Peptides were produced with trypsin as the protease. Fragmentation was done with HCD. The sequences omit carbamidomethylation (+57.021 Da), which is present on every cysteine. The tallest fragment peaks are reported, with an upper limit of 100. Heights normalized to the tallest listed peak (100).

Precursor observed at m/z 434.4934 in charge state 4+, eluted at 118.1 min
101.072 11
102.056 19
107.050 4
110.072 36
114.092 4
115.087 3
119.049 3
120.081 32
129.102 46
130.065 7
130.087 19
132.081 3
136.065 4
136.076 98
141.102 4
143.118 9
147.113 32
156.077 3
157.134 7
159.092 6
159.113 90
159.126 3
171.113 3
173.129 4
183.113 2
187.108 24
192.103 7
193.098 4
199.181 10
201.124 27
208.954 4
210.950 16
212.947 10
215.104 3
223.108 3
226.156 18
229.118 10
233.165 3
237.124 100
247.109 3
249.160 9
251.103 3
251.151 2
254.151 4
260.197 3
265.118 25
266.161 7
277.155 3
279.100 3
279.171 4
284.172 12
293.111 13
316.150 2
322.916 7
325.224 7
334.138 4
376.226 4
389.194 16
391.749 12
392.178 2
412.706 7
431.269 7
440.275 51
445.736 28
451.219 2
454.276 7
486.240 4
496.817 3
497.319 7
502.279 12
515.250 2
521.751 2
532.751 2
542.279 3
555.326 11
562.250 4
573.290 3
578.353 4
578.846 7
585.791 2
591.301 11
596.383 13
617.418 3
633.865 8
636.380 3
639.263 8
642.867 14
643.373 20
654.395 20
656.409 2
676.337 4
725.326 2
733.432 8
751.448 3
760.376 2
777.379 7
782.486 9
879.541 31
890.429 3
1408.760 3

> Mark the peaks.
y1 +K (147.113) | y2 +H (284.172) | y4 +GL (454.276) | y5 +T (555.326) | y6 +V (654.395) | y7 +K (782.486) | y7++ (391.749) | y8 +P (879.541) | y8++ (440.275) | y9++ +L (496.817) | y10++ +Y (578.353) | y11++ +E (642.867) | b2 +TY (265.118) | b4 +SV (451.219) | y1-H2O (129.102) | y1-NH3 (130.087) | y2-H2O (266.161) | y6-H2O (636.380) | y8-H2O++ (431.269) | y11-H2O++ (633.865) | b2-H2O (247.109) | b3-H2O (334.138) | b5-H2O (562.250) | a2 (237.124) | int(GL-CO) (143.118) | int(SV-CO) (159.113) | int(GL) (171.113) | int(VT-CO) (173.129) | int(VT-H2O) (183.113) | int(SV) (187.108) | int(VT) (201.124) | int(YS-CO) (223.108) | int(PK) (226.156) | int(VE) (229.118) | int(YL-CO) (249.160) | int(YS) (251.103) | int(LH) (251.151) | int(YL) (277.155) | int(EY) (293.111) | int(SVE) (316.150) | int(PKV) (325.224) | E immonium (102.056) | H immonium (110.072) | Y immonium (136.076) | y11++ isotope (643.373)

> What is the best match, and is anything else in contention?
- TYSVEYLPKVTGLHK	99%

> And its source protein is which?
Filamin-B (FLNB, O75369), residues 314 to 328.

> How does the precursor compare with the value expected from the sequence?
Expected m/z 434.4911; deviation +5.3 ppm.